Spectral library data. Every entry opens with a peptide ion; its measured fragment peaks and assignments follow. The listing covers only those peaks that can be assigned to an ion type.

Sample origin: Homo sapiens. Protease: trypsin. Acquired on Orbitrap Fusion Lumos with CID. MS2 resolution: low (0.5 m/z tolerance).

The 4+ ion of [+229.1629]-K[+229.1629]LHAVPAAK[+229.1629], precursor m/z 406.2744
    504.7 ... 999 = b5²⁺
    308.5 ... 783 = y4²⁺ or y7³⁺
    336.9 ... 136 = b5³⁺
    615.4 ... 43 = y4
    447.4 ... 43 = y2
    455.1 ... 40 = b4²⁺
    376.5 ... 34 = y1
    616.4 ... 14 = y4 M+1
Probability correct: 99%

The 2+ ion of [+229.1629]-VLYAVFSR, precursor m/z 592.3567
    583.5 ... 999 = parent-H2O²⁺
    855.5 ... 515 = y7
    775.5 ... 439 = b5
    676.4 ... 317 = b4
    579.6 ... 309 = y5
    742.3 ... 282 = y6
    329.4 ... 272 = b1
    442.5 ... 244 = b2
    856.4 ... 223 = y7 M+1
    605.4 ... 189 = b3
    776.5 ... 187 = b5 M+1
    1009.7 ... 182 = b7
    301.4 ... 149 = a1
    392.3 ... 144 = y3-NH3
    677.5 ... 133 = b4 M+1
    743.4 ... 111 = y6 M+1
    580.6 ... 75 = y5 M+1
    443.5 ... 74 = b2 M+1
    561.5 ... 71 = y5-H2O
    606.3 ... 67 = b3 M+1
    409.4 ... 63 = y3
Probability correct: 99%

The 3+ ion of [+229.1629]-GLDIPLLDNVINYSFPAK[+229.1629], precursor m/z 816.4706
    835.8 ... 999 = b13²⁺
    544.4 ... 616 = y3
    943.8 ... 495 = b15-H2O²⁺
    640.7 ... 228 = b10²⁺
    691.5 ... 181 = y4
    778.5 ... 178 = y5
    879.3 ... 170 = b14²⁺
    545.4 ... 160 = y3 M+1
    697.2 ... 129 = b11²⁺
    951.7 ... 95 = b7
    376.4 ... 84 = y1
    628.4 ... 82 = b4
    692.5 ... 38 = y4 M+1
    1066.6 ... 33 = b8
    629.4 ... 22 = b4 M+1
    862.1 ... 22 = y13²⁺
    447.4 ... 22 = y2
    924.6 ... 21 = y6-NH3
    377.4 ... 20 = y1 M+1
Probability correct: 99%